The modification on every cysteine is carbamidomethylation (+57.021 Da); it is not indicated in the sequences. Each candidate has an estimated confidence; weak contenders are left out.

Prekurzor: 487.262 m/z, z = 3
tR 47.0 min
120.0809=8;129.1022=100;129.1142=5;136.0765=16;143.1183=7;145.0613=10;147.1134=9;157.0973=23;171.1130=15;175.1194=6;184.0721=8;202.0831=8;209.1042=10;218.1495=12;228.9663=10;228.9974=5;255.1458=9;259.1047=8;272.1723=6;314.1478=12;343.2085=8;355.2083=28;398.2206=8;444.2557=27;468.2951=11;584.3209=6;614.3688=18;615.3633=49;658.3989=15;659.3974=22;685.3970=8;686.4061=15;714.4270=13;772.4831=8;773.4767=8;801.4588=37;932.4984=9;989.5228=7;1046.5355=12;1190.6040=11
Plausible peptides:
1. GVIGSGGMSVFLHAK - very high
Modified residues: none
Chemical formula: C65H106N18O18S
Theoretical neutral mass: 1458.7653 Da
Matched intensity: 66%
Measured neutral mass: 1458.764 Da
Matched peaks:
  147.1134 y1
  218.1495 y2
  355.2083 y3
  468.2951 y4
  615.3633 y5
  714.4270 y6
  801.4588 y7
  932.4984 y8
  989.5228 y9
  1046.5355 y10
  1190.6040 y12
  157.0973 b2
  129.1022 a2
  143.1183 internal IG-CO
  145.0613 internal GS
  171.1130 internal IG
  184.0721 internal GSG-H2O
  202.0831 internal GSG
  209.1042 internal HA
  259.1047 internal GSGG
  398.2206 internal FLH
  120.0809 imm. F

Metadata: Recorded for this sample: organism: Metallosphaera javensis and Candidatus Micrarchaeota ARM-1; material: whole cells; treatment: co-culture with symbiont ARM-1. Enzyme used for proteolysis: trypsin. MS/MS on Orbitrap Exploris 480, fragmentation by HCD.